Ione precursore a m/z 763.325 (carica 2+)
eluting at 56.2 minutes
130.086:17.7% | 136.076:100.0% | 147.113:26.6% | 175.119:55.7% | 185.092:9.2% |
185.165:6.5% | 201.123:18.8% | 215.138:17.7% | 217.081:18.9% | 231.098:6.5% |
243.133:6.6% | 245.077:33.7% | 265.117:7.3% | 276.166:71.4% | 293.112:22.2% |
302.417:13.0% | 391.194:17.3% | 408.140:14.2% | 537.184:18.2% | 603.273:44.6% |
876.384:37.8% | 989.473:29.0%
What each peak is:
175.12	y1+
276.17	y2+
391.19	y3+
603.27	y5+
876.38	y7+
989.47	y8+
245.08	b2+
408.14	b3+
537.18	b4+
217.08	a2+
215.14	int. EL-CO
243.13	int. EL
265.12	int. EY-CO
293.11	int. EY
136.08	imm(Y)
Assignment: DEYELLC[+57.0215]PDN[+0.9840]TR
Posterior probability: 99%
Calculated mass: 1524.6402 Da
Backbone bonds with an ion: 8 of 11
Organism: Homo sapiens
Order taken from the database: D1-E2, L6-C7, P8-D9

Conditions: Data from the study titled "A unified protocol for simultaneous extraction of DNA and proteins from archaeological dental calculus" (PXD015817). In terms of species, the sample is from Homo sapiens. Recorded for this sample: material: archaeological dental calculus. Peptides were produced with trypsin as the protease. Instrument | Q Exactive.